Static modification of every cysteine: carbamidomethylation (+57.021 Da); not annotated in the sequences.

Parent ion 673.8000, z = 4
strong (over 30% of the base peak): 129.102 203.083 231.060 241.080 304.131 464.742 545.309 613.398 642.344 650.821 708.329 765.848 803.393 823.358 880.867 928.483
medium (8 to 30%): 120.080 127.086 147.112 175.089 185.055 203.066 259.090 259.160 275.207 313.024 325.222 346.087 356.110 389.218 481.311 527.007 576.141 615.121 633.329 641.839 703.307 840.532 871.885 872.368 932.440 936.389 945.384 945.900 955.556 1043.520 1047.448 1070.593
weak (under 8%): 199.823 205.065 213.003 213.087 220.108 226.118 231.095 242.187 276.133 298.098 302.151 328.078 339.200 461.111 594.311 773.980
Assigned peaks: 147.112 y1+ +K, 275.207 y2+ +K, 613.398 y5+ +PQL, 840.532 y7+ +NL, 955.556 y8+ +D, 1070.593 y9+ +D, 650.821 y11++ +DD, 708.329 y12++ +D, 765.848 y13++ +D, 823.358 y14++ +D, 880.867 y15++ +D, 945.384 y16++ +E, 242.187 b2+ +KI, 389.218 b3+ +M(ox), 545.309 b5+ +GV, 803.393 b7+ +EE, 932.440 b8+ +E, 1047.448 b9+ +D, 129.102 y1-H2O+, 871.885 y15-H2O++, 872.368 y15-NH3++, 936.389 y16-H2O++, 325.222 b3-CH4SO+, 481.311 b5-CH4SO+, 203.066 internal-DD-CO, 205.065 internal-M(ox)G, 226.118 internal-PQ, 231.060 internal-DD, 231.095 internal-EE-CO, 241.080 internal-EE-H2O, 259.090 internal-EE, 304.131 internal-M(ox)GV, 339.200 internal-LPQ, 346.087 internal-DDD, 461.111 internal-DDDD
Possible identities:
  KIM(ox)GVEEEDDDDDDDDNLPQLKK (99%)
Theoretical neutral mass: 2691.1705 Da
Error: +0.1 ppm
Explained intensity: 69%
Bond coverage: 15 of 22
Protein's organism: Homo sapiens
Neutral mass: 2691.171 Da
Stretches of unproven order: K1-I2, G4-V5, N17-L18, P19-L21

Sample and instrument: Taxon: Homo sapiens. Protease used: trypsin. Fragmentation technique: HCD.